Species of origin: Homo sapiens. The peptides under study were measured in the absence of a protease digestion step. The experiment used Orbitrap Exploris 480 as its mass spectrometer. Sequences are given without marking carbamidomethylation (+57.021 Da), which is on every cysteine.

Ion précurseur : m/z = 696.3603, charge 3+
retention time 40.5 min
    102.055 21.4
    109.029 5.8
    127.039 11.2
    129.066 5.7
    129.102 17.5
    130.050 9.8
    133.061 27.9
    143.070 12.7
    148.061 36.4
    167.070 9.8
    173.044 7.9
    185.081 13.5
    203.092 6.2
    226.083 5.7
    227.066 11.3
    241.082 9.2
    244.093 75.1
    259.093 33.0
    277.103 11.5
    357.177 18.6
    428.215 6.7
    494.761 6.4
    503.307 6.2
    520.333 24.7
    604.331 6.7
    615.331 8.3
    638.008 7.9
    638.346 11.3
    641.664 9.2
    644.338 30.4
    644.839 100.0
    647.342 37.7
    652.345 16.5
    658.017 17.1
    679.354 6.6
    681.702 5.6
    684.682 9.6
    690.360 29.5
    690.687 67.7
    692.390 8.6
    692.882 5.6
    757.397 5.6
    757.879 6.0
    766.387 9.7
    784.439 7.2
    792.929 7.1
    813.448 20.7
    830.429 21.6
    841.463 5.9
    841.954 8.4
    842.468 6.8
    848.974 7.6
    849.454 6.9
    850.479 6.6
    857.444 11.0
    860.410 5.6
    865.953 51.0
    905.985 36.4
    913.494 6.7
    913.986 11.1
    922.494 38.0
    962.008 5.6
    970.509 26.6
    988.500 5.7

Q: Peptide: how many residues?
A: Length: 18 residues.

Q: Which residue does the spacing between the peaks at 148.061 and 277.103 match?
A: A residue mass of 129.043, that of glutamate (E), matches the observed gap of 129.042.

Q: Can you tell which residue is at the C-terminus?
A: Glutamate, E.

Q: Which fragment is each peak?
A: y1 (148.06); y2 (277.10); y7 (860.41); y8 (988.50); y8^2+ (494.76); y13^2+ (766.39); y14^2+ (830.43); y15^2+ (865.95); y16^2+ (922.49); y16^3+ (615.33); y17^3+ (658.02); b2 (244.09); b3 (357.18); b4 (428.22); b9 (970.51); b12^2+ (692.39); b14^2+ (813.45); b15^2+ (841.95); b16^2+ (905.99); y1-H2O (130.05); y2-H2O (259.09); y13-NH3^2+ (757.88); y15-NH3^2+ (857.44); y16-H2O^2+ (913.49); y16-NH3^2+ (913.99); b2-H2O (226.08); b2-NH3 (227.07); b17-NH3^2+ (962.01); p-H2O^3+ (690.36); p-NH3^3+ (690.69); E immonium (102.06)

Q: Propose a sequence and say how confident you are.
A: DQLAKELTAEKRLEGQEE, firm